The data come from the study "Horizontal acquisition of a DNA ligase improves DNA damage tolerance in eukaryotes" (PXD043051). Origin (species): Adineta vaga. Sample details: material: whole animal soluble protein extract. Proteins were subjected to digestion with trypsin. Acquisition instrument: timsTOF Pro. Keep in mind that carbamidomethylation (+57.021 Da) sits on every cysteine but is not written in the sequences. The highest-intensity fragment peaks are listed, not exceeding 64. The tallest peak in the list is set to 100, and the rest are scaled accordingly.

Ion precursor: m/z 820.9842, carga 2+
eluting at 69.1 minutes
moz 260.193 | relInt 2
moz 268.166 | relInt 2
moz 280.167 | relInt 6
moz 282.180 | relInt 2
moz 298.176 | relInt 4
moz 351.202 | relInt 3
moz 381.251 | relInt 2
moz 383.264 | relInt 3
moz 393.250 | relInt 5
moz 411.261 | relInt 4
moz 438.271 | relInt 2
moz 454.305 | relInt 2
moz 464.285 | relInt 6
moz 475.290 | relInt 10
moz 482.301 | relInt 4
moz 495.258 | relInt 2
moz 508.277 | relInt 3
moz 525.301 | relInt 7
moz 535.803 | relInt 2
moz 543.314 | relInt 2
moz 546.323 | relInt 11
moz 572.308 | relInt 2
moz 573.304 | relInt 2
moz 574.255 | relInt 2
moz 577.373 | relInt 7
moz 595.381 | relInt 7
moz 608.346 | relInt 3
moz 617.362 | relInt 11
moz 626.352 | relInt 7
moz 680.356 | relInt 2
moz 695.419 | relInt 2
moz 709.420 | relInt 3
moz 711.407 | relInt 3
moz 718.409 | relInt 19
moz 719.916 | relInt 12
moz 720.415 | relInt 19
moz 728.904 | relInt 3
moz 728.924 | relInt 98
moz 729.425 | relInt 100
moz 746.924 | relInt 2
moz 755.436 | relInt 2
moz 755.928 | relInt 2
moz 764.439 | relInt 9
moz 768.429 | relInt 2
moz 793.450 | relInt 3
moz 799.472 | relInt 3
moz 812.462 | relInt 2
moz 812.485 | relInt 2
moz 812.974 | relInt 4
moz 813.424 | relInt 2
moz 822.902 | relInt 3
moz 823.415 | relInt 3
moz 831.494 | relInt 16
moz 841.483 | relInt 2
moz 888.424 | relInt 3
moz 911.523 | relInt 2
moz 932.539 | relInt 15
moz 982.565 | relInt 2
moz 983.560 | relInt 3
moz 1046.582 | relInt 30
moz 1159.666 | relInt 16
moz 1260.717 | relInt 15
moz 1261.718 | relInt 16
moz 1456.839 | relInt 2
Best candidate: IAPVTLNTLTAASQLK
Confidence in the match: possible
Other possibilities: LAPVTLNTLTAASQLK [possible]
Matched peaks under the best match: y2 = 260.193 | int(APV) = 268.166 | int(PVT-H2O) = 280.167 | b3 = 282.180 | int(PVT) = 298.176 | b4 = 381.251 | int(PVTL) = 411.261 | a5 = 454.305 | b5-H2O = 464.285 | y4 = 475.290 | b5 = 482.301 | int(PVTLN) = 525.301 | y5 = 546.323 | b6-H2O = 577.373 | b6 = 595.381 | y6 = 617.362 | int(PVTLNT) = 626.352 | b7 = 709.420 | y7 = 718.409 | y14-H2O 2+ = 719.916 | y14-NH3 2+ = 720.415 | y14 2+ = 728.924 | y14 2+ isotope = 729.425 | y15-H2O 2+ = 755.436 | y15-NH3 2+ = 755.928 | y15 2+ = 764.439 | b8-NH3 = 793.450 | p-NH3 2+ = 812.462 | y8 = 831.494 | y9 = 932.539 | y10 = 1046.582 | y11 = 1159.666 | y12 = 1260.717 | y12 isotope = 1261.718 | y14 = 1456.839